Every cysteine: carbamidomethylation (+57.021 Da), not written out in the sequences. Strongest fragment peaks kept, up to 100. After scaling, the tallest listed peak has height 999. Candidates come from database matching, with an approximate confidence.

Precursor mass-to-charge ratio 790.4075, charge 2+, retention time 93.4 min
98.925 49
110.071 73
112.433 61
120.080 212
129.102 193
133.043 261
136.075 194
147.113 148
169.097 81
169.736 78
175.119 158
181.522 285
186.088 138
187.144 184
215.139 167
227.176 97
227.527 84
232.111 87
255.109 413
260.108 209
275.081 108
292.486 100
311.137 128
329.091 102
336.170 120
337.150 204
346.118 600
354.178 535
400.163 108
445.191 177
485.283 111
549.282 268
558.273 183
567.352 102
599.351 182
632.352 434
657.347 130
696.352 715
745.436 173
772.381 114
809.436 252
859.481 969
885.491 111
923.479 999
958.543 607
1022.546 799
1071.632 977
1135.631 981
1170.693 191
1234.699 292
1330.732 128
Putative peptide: ANCVLVNIFGGIM[Oxidation]R
Conf.: confident, 99%
Chemical formula: C68H114N20O19S2
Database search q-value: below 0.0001
Protein match: Succinate--CoA ligase [ADP-forming] subunit beta, mitochondrial (TGME49_309752, A0A125YHZ4)
Protein positions: 399-412
Species: Toxoplasma gondii
Precursor neutral mass: 1578.800 Da
Residues the ladder does not order: A1-N2, G10-M13
Identified fragments: 120.08 = Imm-F, 133.04 = Imm-C(cam), 175.12 = y(1), 186.09 = b(2), 232.11 = internal-CV-CO, 260.11 = internal-CV, 275.08 = internal-NC, 329.09 = b(3)-NH3, 346.12 = b(3), 445.19 = b(4), 485.28 = y(5)-CH4SO, 549.28 = y(5), 558.27 = b(5), 632.35 = y(6)-CH4SO, 657.35 = b(6), 696.35 = y(6), 745.44 = y(7)-CH4SO, 809.44 = y(7), 859.48 = y(8)-CH4SO, 923.48 = y(8), 958.54 = y(9)-CH4SO, 1022.55 = y(9), 1071.63 = y(10)-CH4SO, 1135.63 = y(10), 1234.70 = y(11), 1330.73 = y(12)-CH4SO

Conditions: Sample origin: Toxoplasma gondii ME49. The sample: strain: ME49; extract: in-gel tryptic digest. Protease used: trypsin. MS/MS acquired on Orbitrap Eclipse.